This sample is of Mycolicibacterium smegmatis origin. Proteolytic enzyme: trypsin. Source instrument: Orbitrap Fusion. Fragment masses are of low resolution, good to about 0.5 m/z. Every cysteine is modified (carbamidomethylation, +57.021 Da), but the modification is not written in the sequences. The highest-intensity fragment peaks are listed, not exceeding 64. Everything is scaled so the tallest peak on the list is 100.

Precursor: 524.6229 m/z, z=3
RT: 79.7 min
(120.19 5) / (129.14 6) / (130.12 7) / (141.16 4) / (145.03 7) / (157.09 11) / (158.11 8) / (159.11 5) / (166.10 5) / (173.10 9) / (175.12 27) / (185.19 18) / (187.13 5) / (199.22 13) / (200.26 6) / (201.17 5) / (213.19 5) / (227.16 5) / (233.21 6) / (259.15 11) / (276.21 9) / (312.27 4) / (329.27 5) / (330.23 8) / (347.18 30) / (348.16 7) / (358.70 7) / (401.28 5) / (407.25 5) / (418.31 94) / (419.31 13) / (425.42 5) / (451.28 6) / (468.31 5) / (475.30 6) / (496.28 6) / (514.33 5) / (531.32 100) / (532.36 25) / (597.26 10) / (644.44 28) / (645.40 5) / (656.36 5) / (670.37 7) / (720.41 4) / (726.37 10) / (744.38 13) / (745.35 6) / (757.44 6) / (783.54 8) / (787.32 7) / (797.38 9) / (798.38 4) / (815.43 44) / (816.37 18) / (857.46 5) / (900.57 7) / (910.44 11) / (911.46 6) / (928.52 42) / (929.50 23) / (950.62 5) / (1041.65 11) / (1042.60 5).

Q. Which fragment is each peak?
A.
- Imm-F, 120.19
- y1-H2O, 157.09
- b2, 173.10
- y1, 175.12
- y2-NH3, 259.15
- y2, 276.21
- y3-H2O, 329.27
- y3-NH3, 330.23
- y3, 347.18
- y4-NH3, 401.28
- y4, 418.31
- y4 isotope, 419.31
- b5, 496.28
- y5-NH3, 514.33
- y5, 531.32
- y5 isotope, 532.36
- b6, 597.26
- y6, 644.44
- y6 isotope, 645.40
- b7-H2O, 726.37
- b7, 744.38
- b7 isotope, 745.35
- y7, 757.44
- b8-H2O, 797.38
- b8-H2O isotope, 798.38
- b8, 815.43
- b8 isotope, 816.37
- b9-H2O, 910.44
- b9-H2O isotope, 911.46
- b9, 928.52
- b9 isotope, 929.50
- b10, 1041.65
- b10 isotope, 1042.60

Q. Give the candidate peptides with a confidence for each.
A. ATADHTFALILAATR
Confidence: 99%
Alternatives: none

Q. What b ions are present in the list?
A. b2, b5, b6, b7, b8, b9 and b10.

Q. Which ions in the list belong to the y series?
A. y1, y2, y3, y4, y5, y6 and y7.

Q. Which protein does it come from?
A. D-isomer specific 2-hydroxyacid dehydrogenase NAD-binding protein (MSMEI_2469, I7G083), residues 102 to 116.